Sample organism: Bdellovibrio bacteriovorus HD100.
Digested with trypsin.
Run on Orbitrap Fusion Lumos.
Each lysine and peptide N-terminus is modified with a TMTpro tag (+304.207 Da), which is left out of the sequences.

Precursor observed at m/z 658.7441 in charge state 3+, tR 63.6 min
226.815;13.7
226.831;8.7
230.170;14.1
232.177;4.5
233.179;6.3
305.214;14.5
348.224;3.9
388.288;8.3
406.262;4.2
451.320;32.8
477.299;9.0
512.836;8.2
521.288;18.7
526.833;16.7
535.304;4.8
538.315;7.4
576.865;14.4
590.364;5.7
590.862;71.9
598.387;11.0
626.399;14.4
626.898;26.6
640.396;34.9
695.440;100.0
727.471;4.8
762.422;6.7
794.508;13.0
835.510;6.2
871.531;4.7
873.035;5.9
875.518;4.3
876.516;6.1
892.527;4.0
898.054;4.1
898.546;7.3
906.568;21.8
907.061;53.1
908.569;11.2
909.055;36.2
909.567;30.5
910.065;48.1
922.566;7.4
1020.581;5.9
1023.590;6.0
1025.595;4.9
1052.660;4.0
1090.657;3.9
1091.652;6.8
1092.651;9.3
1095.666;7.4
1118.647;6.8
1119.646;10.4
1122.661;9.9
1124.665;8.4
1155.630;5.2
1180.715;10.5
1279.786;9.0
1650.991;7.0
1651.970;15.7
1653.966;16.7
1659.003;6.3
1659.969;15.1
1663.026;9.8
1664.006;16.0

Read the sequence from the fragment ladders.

The precursor sits at m/z 658.7441 with charge 3+, so the neutral mass is 1973.210 Da.

y ladder from the C-terminus, baseline water + proton = 19.018:
y1 451.320: +432.302 = K(+304.21)
y2 598.387: +147.067 = F
y3 695.440: +97.053 = P
y4 794.508: +99.068 = V
y5 922.566: +128.058 = Q
From the last y ion to the whole peptide (MH+): 1051.65 = an unread stretch

b ions: N-terminus first, starting mass one proton (1.007):
b1 406.262: +405.255 = T with the terminal +304.21
b2 521.288: +115.026 = D
b4 1052.660: +531.372 = perhaps K(+304.21) + V (order unknown)
b5 1180.715: +128.055 = Q
b6 1279.786: +99.071 = V
Subtract the last b ion from the whole peptide (MH+, less water): 676.42 = an unread stretch

These steps get as far as TD<gap 531.372>QVPFK, leaving the gaps open.

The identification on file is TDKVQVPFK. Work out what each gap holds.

- K[TMTpro]V: calculated 531.371, observed 531.372
Total: 1973.213 Da calculated, 1973.210 Da from the precursor.

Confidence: secure
Peak annotations: y1 at 451.32 | y2 at 598.39 | y3 at 695.44 | y3(2+) at 348.22 | y4 at 794.51 | y5 at 922.57 | y7(2+) at 727.47 | b1 at 406.26 | b2 at 521.29 | b3(2+) at 477.30 | b4 at 1052.66 | b4(2+) at 526.83 | b5 at 1180.72 | b5(2+) at 590.86 | b6 at 1279.79 | b6(2+) at 640.40 | intact tag at 305.21